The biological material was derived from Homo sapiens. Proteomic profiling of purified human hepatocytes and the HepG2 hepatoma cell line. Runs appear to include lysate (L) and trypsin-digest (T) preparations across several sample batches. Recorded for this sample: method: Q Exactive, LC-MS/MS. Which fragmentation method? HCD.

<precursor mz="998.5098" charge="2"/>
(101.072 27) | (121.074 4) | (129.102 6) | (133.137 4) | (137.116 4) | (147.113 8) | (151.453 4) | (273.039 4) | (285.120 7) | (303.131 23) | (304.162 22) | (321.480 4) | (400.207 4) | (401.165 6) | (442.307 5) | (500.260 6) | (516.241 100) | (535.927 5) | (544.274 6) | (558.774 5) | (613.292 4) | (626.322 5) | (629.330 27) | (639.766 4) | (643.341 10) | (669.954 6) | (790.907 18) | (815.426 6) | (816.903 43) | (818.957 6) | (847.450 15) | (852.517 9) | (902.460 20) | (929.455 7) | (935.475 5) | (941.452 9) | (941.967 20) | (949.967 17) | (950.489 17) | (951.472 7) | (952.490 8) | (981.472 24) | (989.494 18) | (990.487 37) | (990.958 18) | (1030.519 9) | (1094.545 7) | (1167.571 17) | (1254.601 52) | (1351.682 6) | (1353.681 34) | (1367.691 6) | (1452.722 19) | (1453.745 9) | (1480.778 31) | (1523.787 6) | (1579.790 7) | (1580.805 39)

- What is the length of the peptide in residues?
  Length: 19 residues.

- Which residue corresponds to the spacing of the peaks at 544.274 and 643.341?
  The gap is 99.067, which matches valine (V), residue mass 99.068.

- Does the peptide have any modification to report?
  None.

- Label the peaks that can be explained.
  immonium Q 101.072 | b3-18 285.120 | b3 303.131 | y2 304.162 | y4 516.241 | b6 544.274 | b7-17 626.322 | y5 629.330 | b7 643.341 | y15^2+ 790.907 | y7 815.426 | y16^2+ 847.450 | y8 902.460 | precursor-18^2+ 989.494 | y9 1030.519 | y10 1167.571 | y11 1254.601 | y12 1353.681 | b14 1367.691 | b15 1480.778 | y14 1523.787 | y15 1580.805

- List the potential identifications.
  SSQIGAVVSHQSSVIPDRE (99%)

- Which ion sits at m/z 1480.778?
  Peak m/z 1480.778 -> b15: the first 15 residues (SSQIGAVVSHQSSVI), charge 1+.

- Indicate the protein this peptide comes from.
  Pyridoxine-5'-phosphate oxidase (PNPO, Q9NVS9), residues 164 to 182.

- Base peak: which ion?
  It is y4 at m/z 516.241: the last 4 residues (PDRE), charge 1+.